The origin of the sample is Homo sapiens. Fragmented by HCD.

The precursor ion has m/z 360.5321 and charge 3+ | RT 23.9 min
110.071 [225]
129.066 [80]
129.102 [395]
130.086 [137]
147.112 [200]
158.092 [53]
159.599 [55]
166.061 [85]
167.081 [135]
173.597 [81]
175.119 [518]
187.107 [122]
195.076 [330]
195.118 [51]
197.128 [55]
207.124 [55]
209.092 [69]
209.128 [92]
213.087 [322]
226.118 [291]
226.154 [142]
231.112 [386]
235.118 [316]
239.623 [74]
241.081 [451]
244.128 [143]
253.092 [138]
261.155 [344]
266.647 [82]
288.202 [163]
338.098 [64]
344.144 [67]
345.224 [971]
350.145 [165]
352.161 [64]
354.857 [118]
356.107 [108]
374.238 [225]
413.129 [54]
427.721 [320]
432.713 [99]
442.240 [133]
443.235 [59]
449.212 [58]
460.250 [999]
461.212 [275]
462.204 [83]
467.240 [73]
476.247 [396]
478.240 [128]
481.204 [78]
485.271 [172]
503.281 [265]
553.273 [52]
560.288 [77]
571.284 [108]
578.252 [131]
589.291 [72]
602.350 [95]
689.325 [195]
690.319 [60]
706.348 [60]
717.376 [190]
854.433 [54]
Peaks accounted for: 147.112 [y1 +K], 261.155 [y2 +N], 374.238 [y3 +I], 503.281 [y4 +E], 602.350 [y5 +V], 717.376 [y6 +D], 854.433 [y7 +H], 427.721 [y7^2+], 476.247 [y8^2+ +P], 226.154 [b2 +KP], 478.240 [b4 +HD], 239.623 [b4^2+], 706.348 [b6 +VE], 467.240 [b8^2+ +IN], 129.102 [y1-18], 130.086 [y1-17], 244.128 [y2-17], 485.271 [y4-18], 209.128 [b2-17], 173.597 [b3-17^2+], 461.212 [b4-17], 231.112 [b4-17^2+], 689.325 [b6-17], 354.857 [precursor-17^3+], 344.144 [internal DVE], 350.145 [internal PHD], 352.161 [internal HDV], 449.212 [internal PHDV], 481.204 [internal HDVE], 578.252 [internal PHDVE], 110.071 [imm(H)]
Ranking:
1. KPHDVEINK, probability 0.99
Modified residues: none
Molecular formula: C47H78N14O15
Calculated monoisotopic mass: 1078.5771 Da
Precursor error: -2.4 ppm
Share of listed intensity explained: 46%
Backbone bonds with an ion: 8 of 8
Protein: Vesicle-associated membrane protein-associated protein B/C (VAPB, O95292)
Location: 131-139
Neutral mass: 1078.574 Da